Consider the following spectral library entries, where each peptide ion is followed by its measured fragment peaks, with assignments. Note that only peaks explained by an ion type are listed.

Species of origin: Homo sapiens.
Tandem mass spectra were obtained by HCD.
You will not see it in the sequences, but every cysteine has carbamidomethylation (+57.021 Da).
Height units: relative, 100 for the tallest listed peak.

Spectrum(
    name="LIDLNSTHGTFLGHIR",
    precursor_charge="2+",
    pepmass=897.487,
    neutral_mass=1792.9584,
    mz_array=[900.504,1037.563,342.202,726.890,888.979,784.404,1225.644,175.119,1138.615,1339.683,482.286,199.181,888.482,670.346,742.432,595.369,894.465,843.474,288.202,1567.787,613.324,227.175,519.285],
    intensity_array=[100.0,71.9,60.2,47.1,43.8,41.4,36.6,34.8,34.4,33.2,28.0,27.3,26.8,25.3,20.4,17.0,16.3,15.3,14.1,14.0,13.1,12.9,11.0],
    ann=["y8","y9","b3","y13^2","precursor-17^2","y14^2","y11","y1","y10","y12","y4","a2","precursor-18^2","y12^2","y6","y5","b8","y7","y2","y14","y11^2","b2","y9^2"]
)
How sure: high